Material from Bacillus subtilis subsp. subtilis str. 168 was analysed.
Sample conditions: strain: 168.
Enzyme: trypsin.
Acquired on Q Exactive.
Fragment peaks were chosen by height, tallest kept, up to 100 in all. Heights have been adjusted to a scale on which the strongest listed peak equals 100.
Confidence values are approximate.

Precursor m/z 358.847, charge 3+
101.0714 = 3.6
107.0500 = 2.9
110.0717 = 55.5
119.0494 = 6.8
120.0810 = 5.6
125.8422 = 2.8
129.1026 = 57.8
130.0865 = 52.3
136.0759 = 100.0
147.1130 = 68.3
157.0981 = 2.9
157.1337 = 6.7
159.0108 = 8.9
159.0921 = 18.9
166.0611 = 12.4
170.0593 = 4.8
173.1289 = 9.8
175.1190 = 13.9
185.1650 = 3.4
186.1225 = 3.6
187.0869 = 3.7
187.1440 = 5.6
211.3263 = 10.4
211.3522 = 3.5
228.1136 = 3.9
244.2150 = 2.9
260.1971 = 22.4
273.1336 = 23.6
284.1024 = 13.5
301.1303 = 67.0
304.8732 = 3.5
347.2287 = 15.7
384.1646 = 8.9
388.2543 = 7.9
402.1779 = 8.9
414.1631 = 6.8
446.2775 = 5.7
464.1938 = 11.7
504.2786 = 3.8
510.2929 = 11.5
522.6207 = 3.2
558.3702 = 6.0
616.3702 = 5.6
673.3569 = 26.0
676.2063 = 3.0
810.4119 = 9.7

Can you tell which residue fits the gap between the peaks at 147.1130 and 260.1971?
The step is 113.0841; leucine or isoleucine (L/I) has residue mass 113.0841 and matches it.

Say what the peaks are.
136.0759 (Imm-Y); 147.1130 (y1+); 301.1303 (int(YH)); 129.1026 (y1-H2O+); 110.0717 (Imm-H); 130.0865 (y1-NH3+); 673.3569 (y5+); 273.1336 (int(YH-CO)); 260.1971 (y2+); 347.2287 (y3+); 464.1938 (int(YHY)); 510.2929 (y4+); 810.4119 (y6+); 402.1779 (b3+); 384.1646 (b3-H2O+); 414.1631 (int(YYS))

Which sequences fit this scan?
TYHYYSLK (almost certain)

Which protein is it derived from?
Aconitate hydratase A (citB, P09339), residues 25 to 32.

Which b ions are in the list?
b3.

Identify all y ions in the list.
y1, y2, y3, y4, y5 and y6.

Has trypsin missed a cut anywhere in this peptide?
No, none.